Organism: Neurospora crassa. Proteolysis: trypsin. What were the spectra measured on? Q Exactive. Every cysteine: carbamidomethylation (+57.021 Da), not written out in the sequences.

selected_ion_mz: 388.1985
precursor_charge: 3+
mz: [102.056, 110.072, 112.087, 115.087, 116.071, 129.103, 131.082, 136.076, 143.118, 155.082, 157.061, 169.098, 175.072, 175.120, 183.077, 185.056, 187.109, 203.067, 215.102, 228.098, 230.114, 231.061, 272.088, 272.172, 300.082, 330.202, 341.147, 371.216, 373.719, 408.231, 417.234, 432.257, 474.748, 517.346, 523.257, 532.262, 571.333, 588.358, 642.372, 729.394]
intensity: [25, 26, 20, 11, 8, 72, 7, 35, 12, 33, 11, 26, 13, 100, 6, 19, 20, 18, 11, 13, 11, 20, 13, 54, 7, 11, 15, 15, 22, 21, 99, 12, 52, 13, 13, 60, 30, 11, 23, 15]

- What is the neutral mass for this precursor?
  1161.574 Da, which is the difference m/z − 1.00728 multiplied by 3.

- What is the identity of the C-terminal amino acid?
  Arginine, symbol R.

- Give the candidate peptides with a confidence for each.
  VDDSSASIGRR
ID confidence: high, 99%

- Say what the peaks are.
  112.087 -> imm. R-NH3 | 157.061 -> internal SS-H2O | 175.072 -> internal SS | 175.120 -> y1 | 185.056 -> internal DS-H2O | 187.109 -> a2 | 203.067 -> internal DS | 215.102 -> b2 | 231.061 -> internal DD | 330.202 -> y6++ | 371.216 -> y3-NH3 | 373.719 -> y7++ | 408.231 -> y8-H2O++ | 417.234 -> y8++ | 474.748 -> y9++ | 523.257 -> y10-H2O++ | 532.262 -> y10++ | 571.333 -> y5-NH3 | 588.358 -> y5 | 642.372 -> y6-NH3